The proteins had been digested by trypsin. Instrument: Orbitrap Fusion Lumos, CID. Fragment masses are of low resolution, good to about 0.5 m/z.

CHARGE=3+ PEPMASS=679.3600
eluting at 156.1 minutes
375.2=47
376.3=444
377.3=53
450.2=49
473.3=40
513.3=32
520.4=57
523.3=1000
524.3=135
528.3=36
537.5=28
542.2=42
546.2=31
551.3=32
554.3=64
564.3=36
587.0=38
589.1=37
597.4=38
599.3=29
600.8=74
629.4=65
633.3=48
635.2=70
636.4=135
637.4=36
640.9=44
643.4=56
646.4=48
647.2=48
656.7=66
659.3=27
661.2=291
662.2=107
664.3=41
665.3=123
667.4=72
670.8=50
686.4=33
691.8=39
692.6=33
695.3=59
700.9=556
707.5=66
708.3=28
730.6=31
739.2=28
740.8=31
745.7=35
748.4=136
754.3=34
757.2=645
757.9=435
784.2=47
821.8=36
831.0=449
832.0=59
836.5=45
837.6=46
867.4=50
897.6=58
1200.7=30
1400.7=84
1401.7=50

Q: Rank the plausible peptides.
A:
1. EISESTPVEEVEALFK(tmt) | secure

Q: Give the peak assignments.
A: 376.3 = y1; 523.3 = y2; 636.4 = y3; 707.5 = y4; 836.5 = y5; 597.4 = y8²⁺; 897.6 = y14²⁺; 546.2 = b5; 551.3 = b10²⁺; 1200.7 = b11; 600.8 = b11²⁺; 665.3 = b12²⁺; 1400.7 = b13; 700.9 = b13²⁺; 757.2 = b14²⁺; 831.0 = b15²⁺; 528.3 = b5-H2O; 542.2 = b10-H2O²⁺; 748.4 = b14-H2O²⁺; 377.3 = y1 iso1; 524.3 = y2 iso1; 637.4 = y3 iso1; 708.3 = y4 iso1; 1401.7 = b13 iso1

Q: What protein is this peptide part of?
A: La-related protein 4B (LARP4B, Q92615), residues 242 to 257.